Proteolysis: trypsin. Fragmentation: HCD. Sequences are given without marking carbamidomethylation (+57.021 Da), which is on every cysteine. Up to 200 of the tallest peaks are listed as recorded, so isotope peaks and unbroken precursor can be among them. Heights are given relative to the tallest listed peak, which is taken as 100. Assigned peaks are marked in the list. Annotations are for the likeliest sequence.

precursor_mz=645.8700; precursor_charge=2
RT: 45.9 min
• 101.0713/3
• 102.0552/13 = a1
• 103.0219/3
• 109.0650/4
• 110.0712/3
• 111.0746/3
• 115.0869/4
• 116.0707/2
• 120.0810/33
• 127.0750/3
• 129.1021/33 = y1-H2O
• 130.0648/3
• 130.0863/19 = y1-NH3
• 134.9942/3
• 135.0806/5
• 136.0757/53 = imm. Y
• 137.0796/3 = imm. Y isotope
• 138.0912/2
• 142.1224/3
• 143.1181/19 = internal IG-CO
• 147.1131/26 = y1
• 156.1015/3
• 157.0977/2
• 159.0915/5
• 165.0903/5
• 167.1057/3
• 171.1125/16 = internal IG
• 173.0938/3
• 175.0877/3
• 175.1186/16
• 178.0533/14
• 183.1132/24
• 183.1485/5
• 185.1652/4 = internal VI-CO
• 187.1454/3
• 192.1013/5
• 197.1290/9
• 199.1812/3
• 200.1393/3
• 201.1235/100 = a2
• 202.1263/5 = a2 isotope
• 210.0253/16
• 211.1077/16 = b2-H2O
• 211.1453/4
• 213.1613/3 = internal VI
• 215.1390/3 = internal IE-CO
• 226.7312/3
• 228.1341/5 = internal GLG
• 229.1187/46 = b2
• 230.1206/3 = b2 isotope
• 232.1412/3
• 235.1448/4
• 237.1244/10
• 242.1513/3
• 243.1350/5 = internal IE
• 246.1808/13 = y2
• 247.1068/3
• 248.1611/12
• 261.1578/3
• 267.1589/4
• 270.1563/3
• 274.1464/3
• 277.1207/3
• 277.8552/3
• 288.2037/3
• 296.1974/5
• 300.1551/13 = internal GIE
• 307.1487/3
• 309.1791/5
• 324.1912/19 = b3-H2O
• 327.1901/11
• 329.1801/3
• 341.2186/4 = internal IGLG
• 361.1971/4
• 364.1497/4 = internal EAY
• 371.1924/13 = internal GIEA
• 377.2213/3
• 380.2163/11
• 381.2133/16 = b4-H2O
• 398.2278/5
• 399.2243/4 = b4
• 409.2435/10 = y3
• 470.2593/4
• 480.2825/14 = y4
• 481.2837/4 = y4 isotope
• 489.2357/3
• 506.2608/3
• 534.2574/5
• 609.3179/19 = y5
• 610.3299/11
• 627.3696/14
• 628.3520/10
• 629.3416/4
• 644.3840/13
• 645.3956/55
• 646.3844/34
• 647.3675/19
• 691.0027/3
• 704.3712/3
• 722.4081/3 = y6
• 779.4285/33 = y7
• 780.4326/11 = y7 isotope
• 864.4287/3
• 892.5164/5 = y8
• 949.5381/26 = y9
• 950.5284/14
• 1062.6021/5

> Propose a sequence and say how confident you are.
EVIGLGIEAYVK (99%)

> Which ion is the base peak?
Peak m/z 201.1235 -> a2: the first 2 residues (EV), charge 1+, minus CO.

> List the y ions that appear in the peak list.
y1, y2, y3, y4, y5, y6, y7, y8 and y9.

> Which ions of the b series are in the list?
b2 and b4.